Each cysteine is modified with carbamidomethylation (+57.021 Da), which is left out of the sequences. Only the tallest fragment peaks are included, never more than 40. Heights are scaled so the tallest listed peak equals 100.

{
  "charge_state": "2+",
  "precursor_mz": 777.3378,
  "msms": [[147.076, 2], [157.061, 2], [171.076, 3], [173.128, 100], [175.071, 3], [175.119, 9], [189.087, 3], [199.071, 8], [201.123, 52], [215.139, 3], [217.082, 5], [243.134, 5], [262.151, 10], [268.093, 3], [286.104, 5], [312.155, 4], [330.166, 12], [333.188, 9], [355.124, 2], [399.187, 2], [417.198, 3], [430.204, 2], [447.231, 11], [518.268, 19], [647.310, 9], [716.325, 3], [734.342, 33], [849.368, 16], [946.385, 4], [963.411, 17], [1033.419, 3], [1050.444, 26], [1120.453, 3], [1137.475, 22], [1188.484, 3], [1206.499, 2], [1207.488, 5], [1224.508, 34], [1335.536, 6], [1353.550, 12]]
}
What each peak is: y1 (175.119), y2 (262.151), y3 (333.188), y4 (447.231), y5 (518.268), y6 (647.310), y7 (734.342), y8 (849.368), y9 (963.411), y10 (1050.444), y11 (1137.475), y12 (1224.508), y13 (1353.550), b2 (201.123), b3 (330.166), b4 (417.198), y4-NH3 (430.204), y7-H2O (716.325), y9-NH3 (946.385), y10-NH3 (1033.419), y11-NH3 (1120.453), y12-H2O (1206.499), y12-NH3 (1207.488), y13-H2O (1335.536), b3-H2O (312.155), b4-H2O (399.187), a2 (173.128), int(SS-CO) (147.076), int(SS-H2O) (157.061), int(SS) (175.071), int(ES-CO) (189.087), int(ES-H2O) (199.071), int(LE-CO) (215.139), int(ES) (217.082), int(LE) (243.134)
ID: SLESSSNDSEANASR
How sure: 0.99
Alternatives: none in contention
Elemental formula: C58H96N20O30 | Mass error: +0.6 ppm | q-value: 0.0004 | Measured neutral mass: 1552.661 Da | Order not shown by the fragments: S1-L2

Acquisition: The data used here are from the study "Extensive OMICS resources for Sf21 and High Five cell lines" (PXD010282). The study's record names Spodoptera frugiperda and Trichoplusia ni. Sample details: strain: Sf21; material: cells; extract: tryptic peptides, high pH reversed-phase prefractionated; method: MaxQuant Andromeda peak list, HCD FTMS. Enzyme: trypsin. The peak lists were processed by MaxQuant, which moves fragments of known charge to their 1+ m/z.